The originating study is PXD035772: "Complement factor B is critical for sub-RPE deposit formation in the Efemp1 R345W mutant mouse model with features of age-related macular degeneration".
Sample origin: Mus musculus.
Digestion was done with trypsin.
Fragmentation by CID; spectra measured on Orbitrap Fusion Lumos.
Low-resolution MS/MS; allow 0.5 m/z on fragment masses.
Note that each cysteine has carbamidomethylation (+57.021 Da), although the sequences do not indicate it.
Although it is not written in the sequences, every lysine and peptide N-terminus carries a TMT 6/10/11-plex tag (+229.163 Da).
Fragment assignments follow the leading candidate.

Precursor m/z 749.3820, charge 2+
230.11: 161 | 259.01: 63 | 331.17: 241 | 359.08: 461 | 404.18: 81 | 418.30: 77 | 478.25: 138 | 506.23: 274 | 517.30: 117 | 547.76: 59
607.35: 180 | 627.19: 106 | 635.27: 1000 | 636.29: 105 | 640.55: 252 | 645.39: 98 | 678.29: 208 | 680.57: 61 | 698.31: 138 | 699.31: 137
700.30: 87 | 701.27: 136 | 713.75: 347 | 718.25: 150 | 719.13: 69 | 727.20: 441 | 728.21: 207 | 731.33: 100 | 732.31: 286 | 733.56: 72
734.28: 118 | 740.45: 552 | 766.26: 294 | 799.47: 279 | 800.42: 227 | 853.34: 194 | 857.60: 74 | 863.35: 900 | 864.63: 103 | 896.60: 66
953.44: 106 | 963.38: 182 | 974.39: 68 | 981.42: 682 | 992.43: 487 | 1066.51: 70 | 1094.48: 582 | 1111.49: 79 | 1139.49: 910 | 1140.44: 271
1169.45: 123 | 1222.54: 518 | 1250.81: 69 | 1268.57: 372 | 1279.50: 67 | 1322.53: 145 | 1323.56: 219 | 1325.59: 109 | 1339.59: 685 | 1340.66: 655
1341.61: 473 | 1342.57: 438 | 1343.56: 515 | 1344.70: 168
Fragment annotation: y3 (404.18); y4 (517.30); y5 (645.39); y6 (732.31); y7 (863.35); y8 (992.43); y9 (1139.49); b1 (359.08); b2 (506.23); b3 (635.27); b4 (766.26); b5 (853.34); b6 (981.42); b7 (1094.48); b8 (1222.54); b9 (1323.56); y2-NH3 (259.01); y8-H2O (974.39); b6-H2O (963.38); a1 (331.17); a2 (478.25); a3 (607.35); a6 (953.44); a7 (1066.51); precursor-H2O^2 (740.45); b3 isotope (636.29); y9 isotope (1140.44)
Candidate peptides:
* EFEMSQLQTR, probability 99%
Calculated mass: 1496.7496 Da | Matched intensity: 55% | Bond coverage: 9 of 9 | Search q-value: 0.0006 | From protein: Myosin, heavy polypeptide 13, skeletal muscle (Myh13, B1AR69) | Position in protein: 1088-1097 | Protein's organism: Mus musculus | Neutral mass: 1496.749 Da | Residues whose order the peaks leave open: none